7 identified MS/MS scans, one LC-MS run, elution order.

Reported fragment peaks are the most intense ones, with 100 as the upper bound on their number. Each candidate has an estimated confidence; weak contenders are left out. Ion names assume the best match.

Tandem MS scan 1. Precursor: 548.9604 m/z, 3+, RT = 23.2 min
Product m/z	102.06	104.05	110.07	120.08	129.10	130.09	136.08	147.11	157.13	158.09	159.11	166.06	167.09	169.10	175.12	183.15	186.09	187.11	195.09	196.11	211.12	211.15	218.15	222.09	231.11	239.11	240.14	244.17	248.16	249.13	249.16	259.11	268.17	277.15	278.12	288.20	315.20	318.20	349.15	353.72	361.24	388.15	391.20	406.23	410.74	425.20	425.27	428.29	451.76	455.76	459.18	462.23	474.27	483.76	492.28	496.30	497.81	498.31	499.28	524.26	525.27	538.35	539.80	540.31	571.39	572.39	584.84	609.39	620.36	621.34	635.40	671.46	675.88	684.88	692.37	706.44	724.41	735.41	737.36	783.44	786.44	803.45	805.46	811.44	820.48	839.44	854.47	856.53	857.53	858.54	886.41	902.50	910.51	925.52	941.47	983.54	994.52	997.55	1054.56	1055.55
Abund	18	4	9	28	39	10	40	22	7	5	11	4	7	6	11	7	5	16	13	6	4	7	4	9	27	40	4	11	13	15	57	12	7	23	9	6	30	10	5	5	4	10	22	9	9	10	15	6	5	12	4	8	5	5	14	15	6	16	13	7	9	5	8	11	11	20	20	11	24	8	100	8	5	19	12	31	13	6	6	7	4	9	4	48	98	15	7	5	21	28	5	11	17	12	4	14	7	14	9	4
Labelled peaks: 147.11 = y1 +K, 218.15 = y2 +A, 315.20 = y3 +P, 428.29 = y4 +L, 584.84 = y11^2, 620.36 = y12^2 +A, 684.88 = y13^2 +E, 129.10 = y1-H2O, 130.09 = y1-NH3, 675.88 = y13-H2O^2, 259.11 = b2-H2O, 388.15 = b3-H2O, 459.18 = b4-H2O, 102.06 = a1, 249.13 = a2, 120.08 = imm(F)
Likeliest peptide: EFEAAGERDVILPAK (prob. 99%)
Error: +4.5 ppm
Explained intensity: 19%
Cleavages seen: 7 of 14
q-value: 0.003
Protein's organism: Methanococcus maripaludis
Precursor neutral mass: 1643.859 Da
Likely co-fragmented peptide: THWVPIITK [z=2] - 239.11 = b2, 248.16 = y2, 361.24 = y3, 425.20 = b3, 524.26 = b4, 856.53 = y7

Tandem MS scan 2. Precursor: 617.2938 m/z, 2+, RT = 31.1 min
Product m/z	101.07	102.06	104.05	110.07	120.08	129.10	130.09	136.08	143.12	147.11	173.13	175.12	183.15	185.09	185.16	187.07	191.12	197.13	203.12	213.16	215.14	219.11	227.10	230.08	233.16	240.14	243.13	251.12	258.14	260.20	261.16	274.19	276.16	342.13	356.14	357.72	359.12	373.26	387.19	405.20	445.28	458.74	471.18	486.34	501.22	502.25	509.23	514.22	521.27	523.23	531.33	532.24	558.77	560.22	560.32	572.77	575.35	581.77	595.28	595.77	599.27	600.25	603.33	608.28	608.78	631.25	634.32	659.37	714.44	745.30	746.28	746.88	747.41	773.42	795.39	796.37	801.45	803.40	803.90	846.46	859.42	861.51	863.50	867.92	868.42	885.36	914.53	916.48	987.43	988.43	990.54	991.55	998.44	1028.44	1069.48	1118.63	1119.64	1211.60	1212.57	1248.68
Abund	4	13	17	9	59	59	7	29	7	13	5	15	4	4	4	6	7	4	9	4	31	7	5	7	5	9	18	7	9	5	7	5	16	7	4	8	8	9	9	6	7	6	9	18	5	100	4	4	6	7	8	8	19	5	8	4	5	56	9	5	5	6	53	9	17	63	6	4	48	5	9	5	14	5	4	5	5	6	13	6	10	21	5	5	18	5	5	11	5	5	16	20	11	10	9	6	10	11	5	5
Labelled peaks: 147.11 = y1 +K, 260.20 = y2 +L, 916.48 = y8, 458.74 = y8^2, 187.07 = b2 +EG, 129.10 = y1-H2O, 130.09 = y1-NH3, 1069.48 = b10-H2O, 102.06 = a1, 608.28 = p-H2O^2, 608.78 = p-NH3^2, 104.05 = imm(M)
Likeliest peptide: EGMPEIAMDLK (prob. 85%) or anything else (prob. 15%)
Error: -4.1 ppm
Explained intensity: 14%
Cleavages seen: 4 of 10
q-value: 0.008
Protein's organism: Methanococcus maripaludis
Precursor neutral mass: 1232.573 Da

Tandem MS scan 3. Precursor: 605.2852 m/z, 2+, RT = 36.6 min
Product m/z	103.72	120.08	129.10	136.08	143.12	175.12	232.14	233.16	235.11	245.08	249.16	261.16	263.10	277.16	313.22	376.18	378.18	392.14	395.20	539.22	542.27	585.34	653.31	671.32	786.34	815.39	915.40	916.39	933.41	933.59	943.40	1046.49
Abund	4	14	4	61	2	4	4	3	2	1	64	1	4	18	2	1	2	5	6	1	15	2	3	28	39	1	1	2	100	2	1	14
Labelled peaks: 175.12 = y1 +R, 232.14 = y2 +G, 395.20 = y3 +Y, 542.27 = y4 +F, 671.32 = y5 +E, 786.34 = y6 +D, 933.41 = y7 +F, 1046.49 = y8 +L, 277.16 = b2 +YL, 378.18 = y3-NH3, 653.31 = y5-H2O, 915.40 = y7-H2O, 916.39 = y7-NH3, 249.16 = a2, 233.16 = LF-CO internal, 235.11 = FD-CO internal, 245.08 = DE internal, 261.16 = LF internal, 263.10 = FD internal, 392.14 = FDE internal, 120.08 = imm(F), 136.08 = imm(Y)
Likeliest peptide: YLFDEFYGR (prob. 99%)
Error: +4.6 ppm
Explained intensity: 95%
Cleavages seen: 8 of 8
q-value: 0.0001
Protein's organism: Methanococcus maripaludis
Precursor neutral mass: 1208.556 Da

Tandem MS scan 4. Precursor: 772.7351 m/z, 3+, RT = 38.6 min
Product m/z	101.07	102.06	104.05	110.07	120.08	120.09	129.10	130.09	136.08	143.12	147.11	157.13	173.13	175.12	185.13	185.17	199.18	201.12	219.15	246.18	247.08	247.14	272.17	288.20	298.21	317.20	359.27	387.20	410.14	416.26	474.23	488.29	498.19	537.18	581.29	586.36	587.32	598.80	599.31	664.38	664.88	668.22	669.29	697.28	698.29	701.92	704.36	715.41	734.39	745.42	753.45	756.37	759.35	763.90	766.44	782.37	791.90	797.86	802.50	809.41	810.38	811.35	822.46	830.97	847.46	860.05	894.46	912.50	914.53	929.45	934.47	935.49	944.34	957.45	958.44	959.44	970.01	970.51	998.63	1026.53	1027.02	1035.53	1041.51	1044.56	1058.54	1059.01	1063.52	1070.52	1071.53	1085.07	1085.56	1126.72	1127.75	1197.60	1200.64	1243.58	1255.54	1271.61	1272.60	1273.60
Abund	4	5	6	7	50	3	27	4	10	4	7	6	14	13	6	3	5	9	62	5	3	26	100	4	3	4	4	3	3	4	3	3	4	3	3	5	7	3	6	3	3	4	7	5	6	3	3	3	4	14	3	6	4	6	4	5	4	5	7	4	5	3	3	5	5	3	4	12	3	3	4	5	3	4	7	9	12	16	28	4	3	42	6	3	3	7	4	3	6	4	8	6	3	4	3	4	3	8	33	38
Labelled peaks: 147.11 = y1 +K, 246.18 = y2 +V, 359.27 = y3 +L, 802.50 = y8, 998.63 = y10 +PV, 1126.72 = y11 +K, 701.92 = y13^2 +FE, 766.44 = y14^2 +E, 830.97 = y15^2 +E, 912.50 = y16^2 +Y, 970.01 = y17^2 +D, 1035.53 = y18^2 +M, 1085.07 = y19^2 +V, 247.14 = b2 +FV, 129.10 = y1-H2O, 130.09 = y1-NH3, 822.46 = y15-NH3^2, 1026.53 = y18-H2O^2, 219.15 = a2, 410.14 = MDY internal, 537.18 = DYEE internal, 102.06 = imm(E), 104.05 = imm(M), 120.08 = imm(F), 136.08 = imm(Y), 970.51 = y17^2 isotope, 1085.56 = y19^2 isotope
Likeliest peptide: FVMDYEEFEKPVTAATVLVK (prob. 99%)
Error: +3.3 ppm
Explained intensity: 42%
Cleavages seen: 13 of 19
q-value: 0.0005
Protein's organism: Methanococcus maripaludis
Precursor neutral mass: 2315.183 Da

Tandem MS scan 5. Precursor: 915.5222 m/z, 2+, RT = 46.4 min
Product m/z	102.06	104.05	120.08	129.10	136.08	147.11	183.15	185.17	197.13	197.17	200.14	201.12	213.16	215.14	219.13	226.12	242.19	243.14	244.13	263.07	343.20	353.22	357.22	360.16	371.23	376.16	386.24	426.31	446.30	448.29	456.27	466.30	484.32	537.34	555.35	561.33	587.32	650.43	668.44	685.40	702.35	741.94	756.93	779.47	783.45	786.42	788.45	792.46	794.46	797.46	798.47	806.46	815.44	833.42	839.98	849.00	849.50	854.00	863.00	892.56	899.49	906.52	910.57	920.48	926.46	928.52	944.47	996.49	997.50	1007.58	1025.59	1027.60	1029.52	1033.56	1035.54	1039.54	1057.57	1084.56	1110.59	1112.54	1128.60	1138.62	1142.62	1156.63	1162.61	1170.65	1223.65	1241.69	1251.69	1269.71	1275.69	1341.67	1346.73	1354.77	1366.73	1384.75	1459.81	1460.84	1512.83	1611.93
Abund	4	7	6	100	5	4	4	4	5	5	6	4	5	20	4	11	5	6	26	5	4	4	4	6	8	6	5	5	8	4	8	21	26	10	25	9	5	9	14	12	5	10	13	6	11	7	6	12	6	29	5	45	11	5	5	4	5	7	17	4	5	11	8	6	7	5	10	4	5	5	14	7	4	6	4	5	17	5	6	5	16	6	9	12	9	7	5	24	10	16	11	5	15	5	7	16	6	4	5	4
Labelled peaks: 219.13 = y2 +IS, 446.30 = y4 +KV, 561.33 = y5 +D, 920.48 = y8 +DMI, 1033.56 = y9 +L, 1162.61 = y10 +E, 1275.69 = y11 +L, 1346.73 = y12 +A, 1459.81 = y13 +L, 794.46 = y14^2 +K, 243.14 = b2 +EI, 371.23 = b3 +K, 484.32 = b4 +L, 555.35 = b5 +A, 668.44 = b6 +L, 910.57 = b8 +EL, 1025.59 = b9 +D, 1156.63 = b10 +M, 1269.71 = b11 +I, 1384.75 = b12 +D, 1512.83 = b13 +K, 756.93 = b13^2, 1611.93 = b14 +V, 806.46 = b14^2, 863.00 = b15^2 +I, 201.12 = y2-H2O, 353.22 = b3-H2O, 466.30 = b4-H2O, 537.34 = b5-H2O, 650.43 = b6-H2O, 779.47 = b7-H2O, 892.56 = b8-H2O, 1007.58 = b9-H2O, 1138.62 = b10-H2O, 1366.73 = b12-H2O, 797.46 = b14-H2O^2, 854.00 = b15-H2O^2, 102.06 = a1, 215.14 = a2, 906.52 = p-H2O^2, 185.17 = VI-CO internal, 213.16 = VI internal, 242.19 = IK internal, 244.13 = DK internal, 343.20 = DKV internal, 357.22 = IDK internal, 360.16 = LDM internal, 426.31 = IKLA internal, 104.05 = imm(M)
Likeliest peptide: EIKLALELDMIDKVIS (prob. 99%)
Error: +4.3 ppm
Explained intensity: 54%
Cleavages seen: 14 of 15
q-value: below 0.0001
Protein's organism: Methanococcus maripaludis
Precursor neutral mass: 1829.030 Da

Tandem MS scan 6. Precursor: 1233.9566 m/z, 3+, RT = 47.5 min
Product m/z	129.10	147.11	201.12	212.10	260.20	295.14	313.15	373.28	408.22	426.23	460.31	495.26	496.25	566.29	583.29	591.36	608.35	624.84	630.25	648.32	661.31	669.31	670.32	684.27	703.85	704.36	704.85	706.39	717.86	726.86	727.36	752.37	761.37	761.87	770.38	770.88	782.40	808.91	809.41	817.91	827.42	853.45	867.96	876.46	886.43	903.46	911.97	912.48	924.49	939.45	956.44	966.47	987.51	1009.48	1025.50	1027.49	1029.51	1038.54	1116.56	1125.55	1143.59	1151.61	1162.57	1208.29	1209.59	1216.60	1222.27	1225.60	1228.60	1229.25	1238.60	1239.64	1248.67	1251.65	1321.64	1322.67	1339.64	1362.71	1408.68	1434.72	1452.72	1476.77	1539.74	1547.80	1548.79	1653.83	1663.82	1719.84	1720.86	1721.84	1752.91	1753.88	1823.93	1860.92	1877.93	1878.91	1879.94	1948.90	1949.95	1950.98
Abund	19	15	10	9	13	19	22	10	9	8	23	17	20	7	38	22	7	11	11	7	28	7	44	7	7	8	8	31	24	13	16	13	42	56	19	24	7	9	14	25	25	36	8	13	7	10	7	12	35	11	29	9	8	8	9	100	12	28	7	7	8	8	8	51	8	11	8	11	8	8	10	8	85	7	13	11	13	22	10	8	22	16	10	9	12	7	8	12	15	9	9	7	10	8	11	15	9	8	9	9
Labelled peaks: 147.11 = y1 +K, 260.20 = y2 +L, 373.28 = y3 +L, 460.31 = y4 +S, 591.36 = y5 +M, 706.39 = y6 +D, 853.45 = y7 +F, 924.49 = y8 +A, 1038.54 = y9 +N, 1151.61 = y10 +L, 1248.67 = y11 +P, 624.84 = y11^2, 1362.71 = y12 +N, 1476.77 = y13 +N, 1547.80 = y14 +A, 1719.84 = y16 +GD, 1877.93 = y18 +GT, 939.45 = y18^2, 496.25 = b5, 583.29 = b6 +S, 827.42 = b8 +PF, 956.44 = b9 +E, 1027.49 = b10 +A, 1238.60 = b12 +PN, 1339.64 = b13 +T, 670.32 = b13^2, 1452.72 = b14 +I, 726.86 = b14^2, 1539.74 = b15 +S, 770.38 = b15^2, 876.46 = b17^2 +LV, 911.97 = b18^2 +A, 1879.94 = b19 +G, 129.10 = y1-H2O, 966.47 = y19-NH3^2, 809.41 = b8-H2O, 1009.48 = b10-H2O, 1321.64 = b13-H2O, 661.31 = b13-H2O^2, 1434.72 = b14-H2O, 717.86 = b14-H2O^2, 761.37 = b15-H2O^2, 761.87 = b15-NH3^2, 817.91 = b16-H2O^2, 867.96 = b17-NH3^2, 903.46 = b18-NH3^2, 1322.67 = b27-H2O^2, 201.12 = IS internal, 212.10 = PN internal, 295.14 = PNT-H2O internal, 313.15 = PNT internal, 426.23 = PNTI internal, 727.36 = b14^2 isotope, 770.88 = b15^2 isotope, 912.48 = b18^2 isotope, 1720.86 = y16 isotope
Likeliest peptide: SSAIHSPFEAPNTISLVAGTGDANNPLNAFDMSLLK (prob. 99%)
Error: +6.2 ppm
Explained intensity: 73%
Cleavages seen: 27 of 35
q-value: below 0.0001
Protein's organism: Methanococcus maripaludis
Precursor neutral mass: 3698.848 Da

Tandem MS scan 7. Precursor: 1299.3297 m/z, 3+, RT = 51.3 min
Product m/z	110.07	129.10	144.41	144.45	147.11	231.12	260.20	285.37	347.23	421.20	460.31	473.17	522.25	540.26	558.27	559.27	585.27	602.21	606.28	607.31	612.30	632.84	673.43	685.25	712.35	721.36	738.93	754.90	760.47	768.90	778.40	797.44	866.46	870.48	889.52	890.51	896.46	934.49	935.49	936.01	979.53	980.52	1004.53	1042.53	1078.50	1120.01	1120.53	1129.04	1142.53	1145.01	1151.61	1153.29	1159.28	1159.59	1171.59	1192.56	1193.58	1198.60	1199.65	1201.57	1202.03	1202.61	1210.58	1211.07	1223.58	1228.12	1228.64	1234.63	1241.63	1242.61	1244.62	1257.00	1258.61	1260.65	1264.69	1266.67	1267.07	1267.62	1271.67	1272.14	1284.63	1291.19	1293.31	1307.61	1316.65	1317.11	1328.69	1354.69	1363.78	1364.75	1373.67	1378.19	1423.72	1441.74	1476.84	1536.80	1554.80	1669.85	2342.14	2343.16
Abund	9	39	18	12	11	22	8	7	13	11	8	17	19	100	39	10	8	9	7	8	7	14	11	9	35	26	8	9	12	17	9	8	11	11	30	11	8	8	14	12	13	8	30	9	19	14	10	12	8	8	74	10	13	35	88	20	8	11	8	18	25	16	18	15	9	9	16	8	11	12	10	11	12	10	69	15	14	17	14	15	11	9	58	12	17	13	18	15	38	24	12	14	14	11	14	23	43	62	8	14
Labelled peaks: 147.11 = y1 +K, 260.20 = y2 +L, 347.23 = y3 +S, 460.31 = y4 +I, 673.43 = y6 +GR, 760.47 = y7 +S, 889.52 = y8 +E, 1004.53 = y9 +D, 1151.61 = y10 +F, 1264.69 = y11 +L, 632.84 = y11^2, 1363.78 = y12 +V, 1476.84 = y13 +L, 738.93 = y13^2, 935.49 = y16^2 +ETY, 2342.14 = y20, 1171.59 = y20^2, 1228.12 = y21^2 +I, 1669.85 = y30^2, 421.20 = b3 +EYK, 558.27 = b4 +H, 896.46 = b8, 1142.53 = b10 +MD, 1354.69 = b12 +VL, 1441.74 = b13 +S, 721.36 = b13^2, 1554.80 = b14 +I, 1078.50 = b19^2, 1129.04 = b20^2 +T, 1210.58 = b21^2 +Y, 1316.65 = b23^2 +LV, 129.10 = y1-H2O, 540.26 = b4-H2O, 1223.58 = b11-H2O, 612.30 = b11-H2O^2, 1423.72 = b13-H2O, 712.35 = b13-H2O^2, 1536.80 = b14-H2O, 768.90 = b14-H2O^2, 1120.01 = b20-H2O^2, 1120.53 = b20-NH3^2, 1201.57 = b21-H2O^2, 1202.03 = b21-NH3^2, 1258.61 = b22-NH3^2, 1307.61 = b23-H2O^2, 1293.31 = p-H2O^3, 473.17 = PEMD internal, 585.27 = PAGLMD internal, 110.07 = imm(H), 2343.16 = y20 isotope
Likeliest peptide: EYKHPAGLMDVLSIPEMDETYLVLFDESGRISLK (prob. 99%)
Error: +6.4 ppm
Explained intensity: 66%
Cleavages seen: 22 of 33
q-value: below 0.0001
Protein's organism: Methanococcus maripaludis
Precursor neutral mass: 3894.967 Da

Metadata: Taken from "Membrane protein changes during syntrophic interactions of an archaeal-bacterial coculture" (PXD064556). The study covers Nitratidesulfovibrio vulgaris str. Hildenborough and Methanococcus maripaludis S2. Stationary-phase cells pelleted, washed, sonicated in Tris; 100 µg protein reduced, alkylated and trypsin-digested by protein aggregation capture; peptides analysed by EASY nanoLC1000 with Orbitrap Exploris 480 MS/MS, label-free. Digestion protease: trypsin. The instrument was Orbitrap Exploris 480, and the fragmentation method was HCD.